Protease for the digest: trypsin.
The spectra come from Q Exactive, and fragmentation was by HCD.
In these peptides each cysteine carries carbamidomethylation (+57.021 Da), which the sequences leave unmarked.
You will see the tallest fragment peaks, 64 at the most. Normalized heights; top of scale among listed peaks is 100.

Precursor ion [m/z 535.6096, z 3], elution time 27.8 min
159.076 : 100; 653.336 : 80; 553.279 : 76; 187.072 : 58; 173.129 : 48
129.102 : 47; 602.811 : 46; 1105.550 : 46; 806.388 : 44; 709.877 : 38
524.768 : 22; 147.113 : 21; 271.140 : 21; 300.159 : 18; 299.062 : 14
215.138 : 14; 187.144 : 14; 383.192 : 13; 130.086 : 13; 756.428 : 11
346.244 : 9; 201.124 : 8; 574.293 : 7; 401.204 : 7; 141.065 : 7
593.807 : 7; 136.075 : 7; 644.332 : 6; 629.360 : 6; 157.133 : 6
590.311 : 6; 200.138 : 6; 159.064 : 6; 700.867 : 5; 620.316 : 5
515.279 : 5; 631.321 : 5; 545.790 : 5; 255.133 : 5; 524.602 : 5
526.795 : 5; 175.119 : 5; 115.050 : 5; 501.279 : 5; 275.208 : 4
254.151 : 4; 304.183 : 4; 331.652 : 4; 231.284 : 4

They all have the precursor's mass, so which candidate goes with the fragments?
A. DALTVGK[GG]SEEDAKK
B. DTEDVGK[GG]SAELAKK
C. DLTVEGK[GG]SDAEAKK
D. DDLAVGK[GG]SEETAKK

Answer: A (DALTVGK[GG]SEEDAKK). b and y ions matched in the spectrum: 14 for A, 3 for B, 3 for C and 3 for D.

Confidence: 0.99
Explained peaks: 147.113 y(1) +K, 275.208 y(2) +K, 346.244 y(3) +A, 590.311 y(5) +ED, 806.388 y(7) +SE, 524.768 y(8)(2+) +K[GG], 1105.550 y(9) +G, 553.279 y(9)(2+), 602.811 y(10)(2+) +V, 653.336 y(11)(2+) +T, 709.877 y(12)(2+) +L, 187.072 b(2) +DA, 300.159 b(3) +L, 401.204 b(4) +T, 129.102 y(1)-H2O, 130.086 y(1)-NH3, 593.807 y(10)-H2O(2+), 644.332 y(11)-H2O(2+), 700.867 y(12)-H2O(2+), 383.192 b(4)-H2O, 159.076 a(2), 173.129 int. TV-CO, 187.144 int. LT-CO, 200.138 int. AK, 201.124 int. TV, 215.138 int. LT